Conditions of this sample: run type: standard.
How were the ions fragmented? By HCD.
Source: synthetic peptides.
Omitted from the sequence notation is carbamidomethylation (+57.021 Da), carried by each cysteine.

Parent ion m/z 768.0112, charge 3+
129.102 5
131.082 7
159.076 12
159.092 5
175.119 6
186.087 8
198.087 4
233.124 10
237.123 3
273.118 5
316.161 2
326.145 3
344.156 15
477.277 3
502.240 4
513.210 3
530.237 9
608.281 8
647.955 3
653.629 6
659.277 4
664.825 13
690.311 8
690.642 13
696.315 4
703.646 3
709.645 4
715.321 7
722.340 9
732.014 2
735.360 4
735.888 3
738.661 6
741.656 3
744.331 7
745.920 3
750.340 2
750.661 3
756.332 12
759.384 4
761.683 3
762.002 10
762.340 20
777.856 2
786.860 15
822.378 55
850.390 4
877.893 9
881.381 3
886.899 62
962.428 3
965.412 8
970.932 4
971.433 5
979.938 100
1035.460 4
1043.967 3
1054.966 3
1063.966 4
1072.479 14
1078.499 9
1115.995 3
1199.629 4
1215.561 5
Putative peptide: ASGQWEAEDLHLDDEESSKR
Reliability: near certain
Could also be: none
Mods: none
Molecular formula: C95H144N28O39
Calculated mass: 2301.0145 Da
Share of listed intensity explained: 82%
Assignments:
| m/z | ion |
|---|---|
| 131.082 | a(2)+ |
| 159.076 | b(2)+ |
| 159.092 | Imm-W |
| 175.119 | y(1)+ |
| 186.087 | internal-GQ |
| 198.087 | b(3)-H2O+ |
| 273.118 | internal-SGQ |
| 316.161 | a(4)+ |
| 326.145 | b(4)-H2O+ |
| 344.156 | b(4)+ |
| 477.277 | y(4)+ |
| 502.240 | a(5)+ |
| 513.210 | b(5)-NH3+ |
| 530.237 | b(5)+ |
| 608.281 | y(10)++ |
| 659.277 | b(6)+ |
| 664.825 | y(11)++ |
| 696.315 | y(17)+++ |
| 715.321 | y(18)+++ |
| 722.340 | y(12)++ |
| 735.360 | y(6)+ |
| 744.331 | y(19)+++ |
| 762.002 | precursor-H2O+++ |
| 762.340 | precursor-NH3+++ |
| 777.856 | y(13)-H2O++ |
| 786.860 | y(13)++ |
| 822.378 | y(14)++ |
| 850.390 | y(7)+ |
| 877.893 | y(15)-H2O++ |
| 886.899 | y(15)++ |
| 965.412 | y(8)+ |
| 970.932 | y(16)-H2O++ |
| 971.433 | y(16)-NH3++ |
| 979.938 | y(16)++ |
| 1035.460 | y(17)-NH3++ |
| 1043.967 | y(17)++ |
| 1063.966 | y(18)-NH3++ |
| 1072.479 | y(18)++ |
| 1078.499 | y(9)+ |
| 1115.995 | y(19)++ |
| 1215.561 | y(10)+ |